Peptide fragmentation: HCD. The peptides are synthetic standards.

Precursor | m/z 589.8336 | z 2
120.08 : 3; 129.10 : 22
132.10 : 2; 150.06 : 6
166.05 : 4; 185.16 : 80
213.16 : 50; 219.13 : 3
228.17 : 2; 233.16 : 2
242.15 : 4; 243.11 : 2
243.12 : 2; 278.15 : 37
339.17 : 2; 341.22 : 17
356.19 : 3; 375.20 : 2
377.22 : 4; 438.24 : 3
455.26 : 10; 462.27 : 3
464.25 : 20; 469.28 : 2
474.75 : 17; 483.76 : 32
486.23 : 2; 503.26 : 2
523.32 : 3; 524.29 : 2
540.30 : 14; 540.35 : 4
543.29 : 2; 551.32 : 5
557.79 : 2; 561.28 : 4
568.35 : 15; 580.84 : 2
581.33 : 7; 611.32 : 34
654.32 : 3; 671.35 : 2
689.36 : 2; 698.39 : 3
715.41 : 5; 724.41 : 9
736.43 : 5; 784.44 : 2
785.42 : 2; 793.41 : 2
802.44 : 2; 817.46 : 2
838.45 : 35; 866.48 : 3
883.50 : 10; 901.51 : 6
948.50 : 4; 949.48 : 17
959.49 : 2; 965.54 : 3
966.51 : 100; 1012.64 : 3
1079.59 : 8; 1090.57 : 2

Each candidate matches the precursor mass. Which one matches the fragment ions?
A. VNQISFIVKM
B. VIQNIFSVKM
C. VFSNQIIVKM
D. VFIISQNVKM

Option: B; peptide: VIQNIFSVKM.

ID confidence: confident
Fragment annotation: 150.06 (y1) | 278.15 (y2) | 377.22 (y3) | 464.25 (y4) | 611.32 (y5) | 724.41 (y6) | 838.45 (y7) | 966.51 (y8) | 483.76 (y8++) | 1079.59 (y9) | 540.30 (y9++) | 213.16 (b2) | 341.22 (b3) | 455.26 (b4) | 568.35 (b5) | 715.41 (b6) | 901.51 (b8) | 948.50 (y8-H2O) | 949.48 (y8-NH3) | 474.75 (y8-H2O++) | 438.24 (b4-NH3) | 551.32 (b5-NH3) | 698.39 (b6-NH3) | 784.44 (b7-H2O) | 785.42 (b7-NH3) | 883.50 (b8-H2O) | 185.16 (a2) | 540.35 (a5) | 581.33 (p-NH3++) | 228.17 (internal VK) | 242.15 (internal IQ) | 243.11 (internal QN) | 356.19 (internal IQN) | 375.20 (internal NIF) | 462.27 (internal FSVK) | 469.28 (internal IQNI) | 120.08 (immonium F)